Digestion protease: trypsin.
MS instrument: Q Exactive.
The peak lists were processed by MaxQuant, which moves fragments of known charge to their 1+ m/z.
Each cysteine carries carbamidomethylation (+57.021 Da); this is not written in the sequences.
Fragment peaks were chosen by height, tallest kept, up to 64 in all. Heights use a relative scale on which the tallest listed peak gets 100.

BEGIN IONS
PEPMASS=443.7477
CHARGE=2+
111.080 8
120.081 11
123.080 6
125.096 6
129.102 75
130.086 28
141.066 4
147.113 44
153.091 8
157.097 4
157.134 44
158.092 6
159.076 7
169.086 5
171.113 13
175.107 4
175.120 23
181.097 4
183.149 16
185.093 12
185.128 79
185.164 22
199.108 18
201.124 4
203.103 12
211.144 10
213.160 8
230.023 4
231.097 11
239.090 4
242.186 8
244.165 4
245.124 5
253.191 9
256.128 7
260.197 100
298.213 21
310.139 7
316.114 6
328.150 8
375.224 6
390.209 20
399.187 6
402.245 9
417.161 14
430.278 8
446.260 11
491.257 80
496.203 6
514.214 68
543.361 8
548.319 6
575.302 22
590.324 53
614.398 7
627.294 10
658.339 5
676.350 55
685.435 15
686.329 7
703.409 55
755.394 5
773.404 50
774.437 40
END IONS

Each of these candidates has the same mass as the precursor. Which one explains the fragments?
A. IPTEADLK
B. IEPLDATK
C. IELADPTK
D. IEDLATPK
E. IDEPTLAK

Select A (IPTEADLK). How many b and y ions does each candidate match? 9 for A, 2 for B, 2 for C, 3 for D and 2 for E.

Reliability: almost certain, 99%
Ions assigned:
y1-H2O 129.102
y1-NH3 130.086
y1 147.113
a2 183.149
b2 211.144
y2-H2O 242.186
y2 260.197
internal-PTE-H2O 310.139
internal-EAD 316.114
internal-PTE 328.150
y3 375.224
internal-PTEA 399.187
internal-TEAD 417.161
y4 446.260
internal-PTEAD 514.214
y5 575.302
b6 627.294
y6-H2O 658.339
y6 676.350
y7-H2O 755.394
y7 773.404